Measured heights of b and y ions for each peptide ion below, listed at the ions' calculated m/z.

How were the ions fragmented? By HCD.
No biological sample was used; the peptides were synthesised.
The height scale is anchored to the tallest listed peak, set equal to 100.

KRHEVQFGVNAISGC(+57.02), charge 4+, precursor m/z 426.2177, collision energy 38
179.048,100 y(1)+
236.070,35 y(2)+
276.156,2 b(4)++
285.203,3 b(2)+
323.102,15 y(3)+
325.690,9 b(5)++
389.720,20 b(6)++
422.262,5 b(3)+
436.186,2 y(4)+
463.254,10 b(7)++
491.764,43 b(8)++
541.299,19 b(9)++
551.305,9 b(4)+
598.320,14 b(10)++
633.839,7 b(11)++
650.373,12 b(5)+
690.381,1 b(12)++
778.432,11 b(6)+
925.500,2 b(7)+
982.522,9 b(8)+
1081.590,2 b(9)+

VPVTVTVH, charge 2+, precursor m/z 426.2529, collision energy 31
156.077,100 y(1)+
197.128,53 b(2)+
255.145,23 y(2)+
296.197,2 b(3)+
356.193,28 y(3)+
376.719,70 y(7)++
397.245,8 b(4)+
455.261,16 y(4)+
556.309,97 y(5)+
597.361,3 b(6)+
655.377,40 y(6)+
752.430,13 y(7)+

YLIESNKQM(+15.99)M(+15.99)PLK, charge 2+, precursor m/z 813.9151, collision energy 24
147.113,13 y(1)+
277.155,91 b(2)+
357.250,64 y(3)+
390.239,13 b(3)+
504.285,8 y(4)+
519.281,26 b(4)+
554.778,9 y(9)++
619.299,38 y(10)++
635.794,10 b(10)++
675.841,100 y(11)++
720.356,9 b(6)+
732.383,24 y(12)++
779.379,30 y(6)+
907.474,13 y(7)+
1021.517,26 y(8)+
1108.549,54 y(9)+
1237.592,36 y(10)+

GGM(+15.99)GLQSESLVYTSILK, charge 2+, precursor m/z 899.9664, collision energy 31
147.113,10 y(1)+
260.197,17 y(2)+
262.086,17 b(3)+
319.107,37 b(4)+
373.281,8 y(3)+
432.191,47 b(5)+
460.313,21 y(4)+
560.250,14 b(6)+
561.361,28 y(5)+
647.282,4 b(7)+
684.374,2 y(12)++
724.424,65 y(6)+
776.324,4 b(8)+
823.492,32 y(7)+
842.945,3 y(15)++
863.356,1 b(9)+
936.576,17 y(8)+
976.440,4 b(10)+
1023.608,48 y(9)+
1075.509,8 b(11)+
1152.651,35 y(10)+
1238.572,1 b(12)+
1239.683,100 y(11)+
1367.742,75 y(12)+
1480.826,10 y(13)+
1537.847,17 y(14)+

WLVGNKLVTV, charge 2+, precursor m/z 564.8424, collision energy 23
118.086,11 y(1)+
219.134,50 y(2)+
300.171,68 b(2)+
318.202,3 y(3)+
399.239,16 b(3)+
406.245,1 b(7)++
415.261,1 y(8)++
455.779,4 b(8)++
506.303,15 b(9)++
559.381,2 y(5)+
570.303,2 b(5)+
673.424,4 y(6)+
698.398,2 b(6)+
730.446,40 y(7)+
811.482,11 b(7)+
829.514,100 y(8)+
910.551,49 b(8)+
942.598,11 y(9)+
1011.599,10 b(9)+

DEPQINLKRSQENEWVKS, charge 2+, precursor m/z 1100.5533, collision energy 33
234.145,88 y(2)+
245.077,27 b(2)+
333.213,18 y(3)+
342.130,9 b(3)+
470.188,36 b(4)+
519.293,25 y(4)+
583.272,22 b(5)+
648.335,10 y(5)+
719.868,20 b(12)++
762.378,11 y(6)+
776.889,10 b(13)++
810.399,14 b(7)+
841.411,42 b(14)++
865.963,8 y(14)++
891.421,8 y(7)+
934.450,38 b(15)++
978.518,100 y(16)++
983.984,53 b(16)++
1043.040,27 y(17)++
1048.032,38 b(17)++
1094.595,7 b(9)+
1106.511,6 y(9)+
1262.612,8 y(10)+
1309.686,9 b(11)+
1390.707,9 y(11)+
1438.729,11 b(12)+

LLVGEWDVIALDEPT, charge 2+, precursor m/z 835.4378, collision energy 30
120.066,4 y(1)+
217.118,100 y(2)+
227.175,6 b(2)+
326.244,1 b(3)+
346.161,2 y(3)+
512.308,3 b(5)+
645.309,1 y(6)+
698.387,2 b(6)+
813.414,8 b(7)+
912.483,9 b(8)+
1025.567,3 b(9)+
1096.604,3 b(10)+

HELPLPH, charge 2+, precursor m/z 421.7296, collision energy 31
156.077,63 y(1)+
253.130,100 y(2)+
267.109,58 b(2)+
366.214,3 y(3)+
380.193,54 b(3)+
463.266,10 y(4)+
477.246,13 b(4)+
576.350,8 y(5)+
590.330,37 b(5)+
687.382,5 b(6)+
705.393,3 y(6)+

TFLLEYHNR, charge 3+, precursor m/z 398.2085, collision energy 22
249.123,17 b(2)+
289.162,3 y(2)+
295.146,5 y(4)++
359.667,8 y(5)++
362.207,2 b(3)+
416.209,31 y(6)++
426.221,6 y(3)+
472.751,100 y(7)++
546.285,18 y(8)++
589.284,11 y(4)+
718.327,20 y(5)+
831.411,5 y(6)+

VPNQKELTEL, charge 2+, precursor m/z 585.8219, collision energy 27
132.102,7 y(1)+
197.128,8 b(2)+
261.145,5 y(2)+
311.171,1 b(3)+
362.192,6 y(3)+
439.230,2 b(4)+
455.753,1 b(8)++
487.761,2 y(8)++
520.275,18 b(9)++
536.288,100 y(9)++
567.325,3 b(5)+
696.367,3 b(6)+
732.414,5 y(6)+
809.452,9 b(7)+
860.472,5 y(7)+
910.499,10 b(8)+
974.515,17 y(8)+
1039.542,5 b(9)+
1071.568,8 y(9)+

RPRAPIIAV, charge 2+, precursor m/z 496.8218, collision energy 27
118.086,29 y(1)+
189.123,35 y(2)+
241.153,6 b(4)++
254.161,17 b(2)+
346.222,23 b(6)++
402.764,94 b(7)++
410.262,7 b(3)+
438.282,100 b(8)++
481.299,15 b(4)+
691.436,10 b(6)+
739.482,13 y(7)+
804.520,8 b(7)+
836.535,41 y(8)+

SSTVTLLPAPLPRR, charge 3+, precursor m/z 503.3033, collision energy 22
175.071,6 b(2)+
276.119,4 b(3)+
375.187,3 b(4)+
403.753,20 y(7)++
460.295,20 y(8)++
476.235,2 b(5)+
516.837,25 y(9)++
567.361,100 y(10)++
616.896,28 y(11)++
667.419,22 y(12)++
710.935,1 y(13)++

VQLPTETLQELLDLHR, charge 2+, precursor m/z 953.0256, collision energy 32
175.119,14 y(1)+
228.134,100 b(2)+
312.178,10 y(2)+
341.218,15 b(3)+
425.262,26 y(3)+
540.289,15 y(4)+
568.825,1 y(9)++
653.373,14 y(5)+
668.361,1 b(6)+
683.870,3 y(11)++
734.394,3 y(12)++
766.457,16 y(6)+
769.409,1 b(7)+
782.920,52 y(13)++
839.462,27 y(14)++
895.500,22 y(7)+
1023.558,33 y(8)+
1136.642,24 y(9)+
1139.594,1 b(10)+
1237.690,26 y(10)+
1366.733,12 y(11)+
1467.780,14 y(12)+
1564.833,91 y(13)+
1677.917,14 y(14)+

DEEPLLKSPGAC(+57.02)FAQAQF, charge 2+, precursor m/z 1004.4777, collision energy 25
166.086,2 y(1)+
245.077,25 b(2)+
294.145,64 y(2)+
365.182,39 y(3)+
374.119,30 b(3)+
471.172,18 b(4)+
493.241,29 y(4)+
564.278,12 y(5)+
584.256,38 b(5)+
649.308,7 b(12)++
697.340,77 b(6)+
711.346,7 y(6)+
712.853,4 y(13)++
722.842,12 b(13)++
758.361,32 b(14)++
817.922,80 y(15)++
822.390,38 b(15)++
825.435,12 b(7)+
857.909,100 b(16)++
871.377,12 y(7)+
882.443,7 y(16)++
912.467,77 b(8)+
921.938,32 b(17)++
942.414,2 y(8)+
999.435,4 y(9)+
1009.520,4 b(9)+
1066.542,7 b(10)+
1096.488,52 y(10)+
1137.579,20 b(11)+
1183.520,23 y(11)+
1297.609,12 b(12)+
1311.615,23 y(12)+
1424.699,7 y(13)+
1444.678,7 b(13)+
1515.715,7 b(14)+